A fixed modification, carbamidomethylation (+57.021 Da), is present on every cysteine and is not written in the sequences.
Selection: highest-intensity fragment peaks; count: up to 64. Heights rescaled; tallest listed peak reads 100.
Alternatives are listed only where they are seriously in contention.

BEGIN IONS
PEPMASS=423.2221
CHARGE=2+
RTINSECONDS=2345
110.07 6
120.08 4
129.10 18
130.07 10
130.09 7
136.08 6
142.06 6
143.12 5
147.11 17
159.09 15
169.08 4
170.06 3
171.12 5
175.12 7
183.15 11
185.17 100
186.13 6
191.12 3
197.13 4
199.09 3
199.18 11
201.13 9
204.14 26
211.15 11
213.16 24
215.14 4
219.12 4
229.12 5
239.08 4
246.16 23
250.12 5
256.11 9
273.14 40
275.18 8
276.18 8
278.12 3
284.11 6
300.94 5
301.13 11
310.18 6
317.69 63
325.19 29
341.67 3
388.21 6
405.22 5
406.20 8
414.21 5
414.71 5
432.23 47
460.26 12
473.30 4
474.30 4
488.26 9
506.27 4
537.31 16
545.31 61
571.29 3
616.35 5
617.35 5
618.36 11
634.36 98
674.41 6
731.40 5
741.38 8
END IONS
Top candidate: NWLGEAR - high
Molecular formula: C37H56N12O11
Calculated monoisotopic mass: 844.4192 Da
Error: +12.4 ppm
Share of listed intensity explained: 25%
Backbone bonds with an ion: 4 of 6
Observed mass: 844.430 Da
Marked peaks: 545.31 -> y5+, 432.23 -> y4+, 273.14 -> a2+, 246.16 -> y2+, 159.09 -> immonium W, 301.13 -> b2+, 175.12 -> y1+, 284.11 -> b2-NH3+, 414.21 -> b3+, 414.71 -> precursor-NH3++

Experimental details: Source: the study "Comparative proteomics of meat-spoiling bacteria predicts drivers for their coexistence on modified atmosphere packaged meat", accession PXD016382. The sample: material: bacterial cells; medium: meat simulation medium; time: exponential growth phase. Digestion enzyme: trypsin. Note that the data were acquired on Q Exactive HF-X with HCD fragmentation.